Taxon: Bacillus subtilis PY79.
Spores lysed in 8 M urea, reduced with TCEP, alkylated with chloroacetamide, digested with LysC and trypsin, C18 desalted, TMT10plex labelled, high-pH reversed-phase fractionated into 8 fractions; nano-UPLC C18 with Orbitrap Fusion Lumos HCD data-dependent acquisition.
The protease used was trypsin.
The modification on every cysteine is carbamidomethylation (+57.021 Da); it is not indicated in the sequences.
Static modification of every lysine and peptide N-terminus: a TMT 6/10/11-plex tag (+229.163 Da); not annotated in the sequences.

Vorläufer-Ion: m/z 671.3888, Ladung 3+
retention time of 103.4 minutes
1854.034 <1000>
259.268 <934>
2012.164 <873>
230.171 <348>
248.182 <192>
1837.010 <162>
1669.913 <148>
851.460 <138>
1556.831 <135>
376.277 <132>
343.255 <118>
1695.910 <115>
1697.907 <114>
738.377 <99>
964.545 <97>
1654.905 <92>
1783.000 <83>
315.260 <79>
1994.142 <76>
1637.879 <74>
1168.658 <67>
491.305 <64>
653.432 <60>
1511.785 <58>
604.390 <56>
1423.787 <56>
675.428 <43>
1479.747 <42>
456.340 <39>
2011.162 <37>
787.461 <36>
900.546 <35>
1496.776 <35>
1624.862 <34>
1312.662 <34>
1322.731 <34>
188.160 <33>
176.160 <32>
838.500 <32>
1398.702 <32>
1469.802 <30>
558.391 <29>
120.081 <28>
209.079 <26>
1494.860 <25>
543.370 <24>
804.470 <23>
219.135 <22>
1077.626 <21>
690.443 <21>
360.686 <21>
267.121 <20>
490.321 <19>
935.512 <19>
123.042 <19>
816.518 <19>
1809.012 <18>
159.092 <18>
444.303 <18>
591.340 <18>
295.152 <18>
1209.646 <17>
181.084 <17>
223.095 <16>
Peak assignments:
y1: 376.277
y2: 490.321
y5: 816.518
y8: 1209.646
y9: 1322.731
y10: 1469.802
y11: 1556.831
y12: 1669.913
b1: 343.255
b2: 456.340
b3: 543.370
b4: 690.443
b10: 1423.787
a1: 315.260
prec: 2012.164
Imm-F: 120.081
whole tag: 230.171
Best match: LISFLQNELNVNK with a sodium ion in place of a proton (+21.982 Da) (unlocalised) [weak, 40%]